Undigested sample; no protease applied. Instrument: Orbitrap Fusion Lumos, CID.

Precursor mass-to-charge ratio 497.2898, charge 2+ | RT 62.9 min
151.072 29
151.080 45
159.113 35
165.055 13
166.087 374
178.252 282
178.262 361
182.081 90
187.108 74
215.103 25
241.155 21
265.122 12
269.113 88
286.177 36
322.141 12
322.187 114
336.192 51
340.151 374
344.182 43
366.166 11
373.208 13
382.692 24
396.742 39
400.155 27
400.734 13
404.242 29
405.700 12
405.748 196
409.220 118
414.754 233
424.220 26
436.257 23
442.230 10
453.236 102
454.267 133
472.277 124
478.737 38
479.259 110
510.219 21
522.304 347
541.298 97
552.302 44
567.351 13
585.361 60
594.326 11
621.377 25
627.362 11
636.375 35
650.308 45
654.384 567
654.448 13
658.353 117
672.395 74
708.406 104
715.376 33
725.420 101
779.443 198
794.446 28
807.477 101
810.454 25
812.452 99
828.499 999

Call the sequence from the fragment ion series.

With m/z 497.2898 and charge 2+, the precursor has a neutral mass of 992.565 Da.

The y ions, taken from the C-terminus, build up from water plus a proton (19.018):
y1 166.087: +147.069 = F
y2 322.187: +156.100 = R
y3 409.220: +87.033 = S
y4 522.304: +113.084 = L/I
y5 621.377: +99.073 = V
y6 708.406: +87.029 = S
y7 807.477: +99.071 = V
From the final y ion to the whole peptide (MH+): 186.10 = possibly W, or S + V (order not shown)

Start at 1.007 (a proton) and follow the b series from the N-terminus:
b2 187.108: +186.101 = possibly S + V (order not shown)
b3 286.177: +99.069 = V
b4 373.208: +87.031 = S
b5 472.277: +99.069 = V
b6 585.361: +113.084 = L/I
b7 672.395: +87.034 = S
b8 828.499: +156.104 = R
From the last b ion to the whole peptide (MH+ - H2O): 147.06 = F

Partial sequence: {186.101}VSVLSRF. I and L are not distinguished.

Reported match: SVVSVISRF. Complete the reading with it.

The gap of 186.101 is SV, calculated 186.100.
The peptide's calculated mass is 992.565 Da.

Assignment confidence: 99%
Ions assigned: 159.113 = a2; 166.087 = y1; 187.108 = b2; 286.177 = b3; 322.187 = y2; 373.208 = b4; 404.242 = y7^2+; 405.748 = b8-H2O^2+; 409.220 = y3; 414.754 = b8^2+; 454.267 = b5-H2O; 472.277 = b5; 522.304 = y4; 567.351 = b6-H2O; 585.361 = b6; 621.377 = y5; 654.384 = b7-H2O; 672.395 = b7; 708.406 = y6; 807.477 = y7; 828.499 = b8
Probably co-isolated: DVSRSIGLF (2+), giving 215.103 = b2; 336.192 = y3; 658.353 = b6; 715.376 = b7; 779.443 = y7